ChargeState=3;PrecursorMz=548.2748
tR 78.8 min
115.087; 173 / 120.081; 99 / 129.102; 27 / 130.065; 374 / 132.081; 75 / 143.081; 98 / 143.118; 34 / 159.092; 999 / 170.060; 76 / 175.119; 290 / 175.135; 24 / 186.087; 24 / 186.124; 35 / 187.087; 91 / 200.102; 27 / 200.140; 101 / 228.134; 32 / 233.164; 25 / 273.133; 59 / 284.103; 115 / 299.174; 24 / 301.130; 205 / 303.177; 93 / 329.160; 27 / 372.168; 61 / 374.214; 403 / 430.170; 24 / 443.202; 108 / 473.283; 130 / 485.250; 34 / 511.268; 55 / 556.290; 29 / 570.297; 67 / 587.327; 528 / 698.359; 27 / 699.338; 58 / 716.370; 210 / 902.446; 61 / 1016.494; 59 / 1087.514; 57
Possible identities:
1. AAWNIANWENVAQR [99%]
Modified residues: none; Molecular formula: C73H107N23O21; Calculated monoisotopic mass: 1641.8012 Da; Precursor error: +0.8 ppm; Bond coverage: 12 of 13; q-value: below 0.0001
Peaks accounted for:
159.092,immonium W
587.327,y5
374.214,y3
175.119,y1
716.370,y6
301.130,internal WN
115.087,a2
473.283,y4
443.202,b4
200.140,internal NI-CO
143.081,b2
303.177,y2
570.297,y5-NH3
372.168,internal AWN
902.446,y7
273.133,internal WN-CO
1016.494,y8
699.338,y6-NH3
485.250,internal AWNI
228.134,internal NI
556.290,b5
698.359,y6-H2O
329.160,b3
200.102,internal AQ
186.087,internal AN
299.174,internal NIA
430.170,internal NWE

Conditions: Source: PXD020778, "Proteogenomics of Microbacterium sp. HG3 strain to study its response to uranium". The sample under study is from Microbacterium sp. Sample conditions: strain: HG3. The proteins had been digested by trypsin. The data come from Q Exactive HF.